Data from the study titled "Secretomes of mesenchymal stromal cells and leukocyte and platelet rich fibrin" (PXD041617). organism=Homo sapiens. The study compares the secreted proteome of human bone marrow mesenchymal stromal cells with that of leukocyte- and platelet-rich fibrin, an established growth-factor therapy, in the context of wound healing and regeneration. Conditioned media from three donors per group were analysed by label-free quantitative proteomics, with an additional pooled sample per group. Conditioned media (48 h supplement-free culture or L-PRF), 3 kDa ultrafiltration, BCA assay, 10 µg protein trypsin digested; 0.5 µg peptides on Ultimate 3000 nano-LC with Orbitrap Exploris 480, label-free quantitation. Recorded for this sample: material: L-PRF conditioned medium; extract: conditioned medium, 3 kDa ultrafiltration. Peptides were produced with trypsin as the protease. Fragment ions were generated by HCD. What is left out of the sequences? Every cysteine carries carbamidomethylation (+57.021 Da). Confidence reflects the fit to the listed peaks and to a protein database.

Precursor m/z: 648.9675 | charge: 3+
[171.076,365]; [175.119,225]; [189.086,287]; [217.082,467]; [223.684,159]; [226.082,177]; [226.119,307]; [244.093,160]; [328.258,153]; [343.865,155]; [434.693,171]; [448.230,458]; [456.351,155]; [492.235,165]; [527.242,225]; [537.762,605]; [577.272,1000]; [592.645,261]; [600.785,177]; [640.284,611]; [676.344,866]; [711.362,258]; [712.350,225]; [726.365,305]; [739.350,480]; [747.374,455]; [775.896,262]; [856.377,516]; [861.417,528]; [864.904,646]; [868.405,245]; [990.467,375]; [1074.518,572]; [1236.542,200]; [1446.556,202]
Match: TDPRPCEVENAVESWR [99%]
Elemental formula: C81H125N25O29S | Bond coverage: 9 of 15 | From protein: F-actin-capping protein subunit alpha-2 (CAPZA2, P47755) | Position in protein: 106-121 | Residues whose order the peaks leave open: T1-D2, P3-E7, S14-W15
Fragment ions: 175.119 [y1]; 448.230 [y3]; 577.272 [y4]; 676.344 [y5]; 747.374 [y6]; 861.417 [y7]; 990.467 [y8]; 864.904 [y14²⁺]; 217.082 [b2]; 856.377 [b7]; 600.785 [y10-H2O²⁺]; 189.086 [a2]; 226.082 [int(EN-H2O)]; 244.093 [int(EN)]; 640.284 [int(PRPCE)]; 739.350 [int(PRPCEV)]